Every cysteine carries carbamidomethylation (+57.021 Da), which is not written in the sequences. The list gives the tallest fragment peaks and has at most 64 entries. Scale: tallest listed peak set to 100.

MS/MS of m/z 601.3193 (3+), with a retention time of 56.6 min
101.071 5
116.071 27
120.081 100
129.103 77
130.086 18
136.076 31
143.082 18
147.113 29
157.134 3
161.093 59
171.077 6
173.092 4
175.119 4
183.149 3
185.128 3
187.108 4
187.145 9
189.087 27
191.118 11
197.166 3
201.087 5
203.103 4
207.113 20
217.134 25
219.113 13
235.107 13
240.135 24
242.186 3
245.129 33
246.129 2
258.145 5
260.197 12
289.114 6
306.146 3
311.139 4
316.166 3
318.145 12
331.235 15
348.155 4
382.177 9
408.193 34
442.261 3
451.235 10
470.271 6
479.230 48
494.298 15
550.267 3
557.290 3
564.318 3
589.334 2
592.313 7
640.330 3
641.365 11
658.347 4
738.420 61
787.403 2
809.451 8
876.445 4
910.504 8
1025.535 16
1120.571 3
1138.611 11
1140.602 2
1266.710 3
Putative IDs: {"TSFAEKLDTAPFYAIK": "secure"}
Mods: none
Formula: C85H128N18O25
Precursor error: +3.5 ppm
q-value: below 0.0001
Peak identities:
101.071 5 none
116.071 27 none
120.081 100 F immonium
129.103 77 y1-H2O
130.086 18 y1-NH3
136.076 31 Y immonium
143.082 18 none
147.113 29 y1
157.134 3 AI-CO internal
161.093 59 a2
171.077 6 b2-H2O
173.092 4 TA internal
175.119 4 none
183.149 3 none
185.128 3 AI internal
187.108 4 none
187.145 9 none
189.087 27 b2
191.118 11 FA-CO internal
197.166 3 none
201.087 5 AE internal
203.103 4 none
207.113 20 SF-CO internal
217.134 25 PF-CO internal
219.113 13 FA internal
235.107 13 SF internal
240.135 24 EK-H2O internal
242.186 3 y2-H2O
245.129 33 PF internal
246.129 2 none
258.145 5 EK internal
260.197 12 y2
289.114 6 none
306.146 3 SFA internal
311.139 4 FY internal
316.166 3 APF internal
318.145 12 b3-H2O
331.235 15 y3
348.155 4 FAE internal
382.177 9 FYA internal
408.193 34 PFY internal
442.261 3 none
451.235 10 none
470.271 6 none
479.230 48 APFY internal
494.298 15 y4
550.267 3 none
557.290 3 none
564.318 3 none
589.334 2 none
592.313 7 PFYAI internal
640.330 3 none
641.365 11 y5
658.347 4 none
738.420 61 y6
787.403 2 none
809.451 8 y7
876.445 4 none
910.504 8 y8
1025.535 16 y9
1120.571 3 none
1138.611 11 y10
1140.602 2 none
1266.710 3 y11

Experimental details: The protein sample was treated with trypsin for digestion. Acquired on Q Exactive.